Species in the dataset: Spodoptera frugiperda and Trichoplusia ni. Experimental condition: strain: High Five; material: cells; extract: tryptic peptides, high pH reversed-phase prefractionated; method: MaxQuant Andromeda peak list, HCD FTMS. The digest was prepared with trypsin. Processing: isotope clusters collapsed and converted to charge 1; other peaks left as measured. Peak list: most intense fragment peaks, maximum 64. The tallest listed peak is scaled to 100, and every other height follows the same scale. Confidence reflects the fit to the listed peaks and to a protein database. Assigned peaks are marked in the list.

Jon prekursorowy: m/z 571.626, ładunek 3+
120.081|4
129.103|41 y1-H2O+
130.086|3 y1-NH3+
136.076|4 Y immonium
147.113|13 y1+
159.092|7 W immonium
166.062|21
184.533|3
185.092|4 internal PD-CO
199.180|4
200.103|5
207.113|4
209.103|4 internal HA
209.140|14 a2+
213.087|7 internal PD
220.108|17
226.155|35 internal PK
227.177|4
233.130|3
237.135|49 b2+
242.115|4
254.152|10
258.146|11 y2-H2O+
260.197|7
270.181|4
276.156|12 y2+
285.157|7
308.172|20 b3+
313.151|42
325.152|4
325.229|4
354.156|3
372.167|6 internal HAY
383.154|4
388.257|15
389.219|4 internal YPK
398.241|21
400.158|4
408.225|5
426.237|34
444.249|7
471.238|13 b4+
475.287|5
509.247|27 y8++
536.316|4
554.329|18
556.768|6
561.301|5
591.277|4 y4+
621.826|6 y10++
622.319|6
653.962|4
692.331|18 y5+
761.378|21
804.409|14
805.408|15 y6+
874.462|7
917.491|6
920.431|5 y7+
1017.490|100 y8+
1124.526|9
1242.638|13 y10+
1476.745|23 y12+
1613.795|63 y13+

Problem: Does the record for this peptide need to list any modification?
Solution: Modifications to report: none.

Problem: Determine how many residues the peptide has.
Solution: 14 residues.

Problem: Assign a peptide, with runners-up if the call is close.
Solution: VHAYPKPDITWEEK
P(correct): 99%

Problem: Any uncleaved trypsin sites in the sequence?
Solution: No missed cleavages.

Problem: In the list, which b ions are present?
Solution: b2, b3 and b4.

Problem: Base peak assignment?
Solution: m/z: 1017.490 | Ion: y8+ | Description: the last 8 residues (PDITWEEK), charge 1+

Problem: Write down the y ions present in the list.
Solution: y1, y2, y4, y5, y6, y7, y8, y10, y12 and y13.